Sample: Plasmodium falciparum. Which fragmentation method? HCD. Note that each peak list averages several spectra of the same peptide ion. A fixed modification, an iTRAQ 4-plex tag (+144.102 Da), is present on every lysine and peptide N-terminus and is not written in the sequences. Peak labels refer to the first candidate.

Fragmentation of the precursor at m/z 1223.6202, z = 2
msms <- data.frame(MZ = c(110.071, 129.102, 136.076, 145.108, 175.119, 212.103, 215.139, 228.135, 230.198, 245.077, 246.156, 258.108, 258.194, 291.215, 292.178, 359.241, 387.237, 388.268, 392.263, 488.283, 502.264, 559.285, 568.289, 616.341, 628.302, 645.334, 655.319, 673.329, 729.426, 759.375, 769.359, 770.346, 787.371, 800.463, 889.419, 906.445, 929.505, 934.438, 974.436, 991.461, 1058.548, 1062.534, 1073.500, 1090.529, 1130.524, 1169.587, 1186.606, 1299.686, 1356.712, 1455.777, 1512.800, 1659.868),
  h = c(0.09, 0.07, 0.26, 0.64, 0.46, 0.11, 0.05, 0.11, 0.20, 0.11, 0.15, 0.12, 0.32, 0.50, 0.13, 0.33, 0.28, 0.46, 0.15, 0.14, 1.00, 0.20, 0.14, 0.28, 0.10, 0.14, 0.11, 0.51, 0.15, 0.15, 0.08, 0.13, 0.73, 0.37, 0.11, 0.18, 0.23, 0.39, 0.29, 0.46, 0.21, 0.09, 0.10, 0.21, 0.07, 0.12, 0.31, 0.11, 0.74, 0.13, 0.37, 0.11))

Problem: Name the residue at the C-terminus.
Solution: R, that is, arginine.

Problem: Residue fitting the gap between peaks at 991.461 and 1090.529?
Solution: The separation is 99.068, consistent with valine (V) at residue mass 99.068.

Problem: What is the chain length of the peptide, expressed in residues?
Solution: Peptide length = 21 residues.

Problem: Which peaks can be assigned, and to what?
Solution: 145.108: intact tag | 175.119: y1 | 230.198: a1 | 245.077: int. ED | 246.156: y2 | 258.108: int. QE | 258.194: b1 | 359.241: y3 | 387.237: b2 | 488.283: y4 | 502.264: b3 | 559.285: b4 | 616.341: y5 | 645.334: a5 | 655.319: b5-H2O | 673.329: b5 | 729.426: y6 | 759.375: a6 | 769.359: b6-H2O | 770.346: b6-NH3 | 787.371: b6 | 800.463: y7 | 906.445: a7 | 929.505: y8 | 934.438: b7 | 974.436: b8-NH3 | 991.461: b8 | 1058.548: y9 | 1062.534: a9 | 1073.500: b9-NH3 | 1090.529: b9 | 1130.524: b10-NH3 | 1169.587: y10-NH3 | 1186.606: y10 | 1299.686: y11 | 1356.712: y12 | 1455.777: y13 | 1512.800: y14 | 1659.868: y15

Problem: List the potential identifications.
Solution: IEDGNNFGVGIQEEAIQELAR
Posterior probability: 99%

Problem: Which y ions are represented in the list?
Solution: y1, y2, y3, y4, y5, y6, y7, y8, y9, y10, y11, y12, y13, y14 and y15.

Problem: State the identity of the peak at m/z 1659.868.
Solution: Assignment for m/z 1659.868: y15, i.e. the last 15 residues (FGVGIQEEAIQELAR), charge 1+.

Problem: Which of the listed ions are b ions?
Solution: b1, b2, b3, b4, b5, b6, b7, b8 and b9.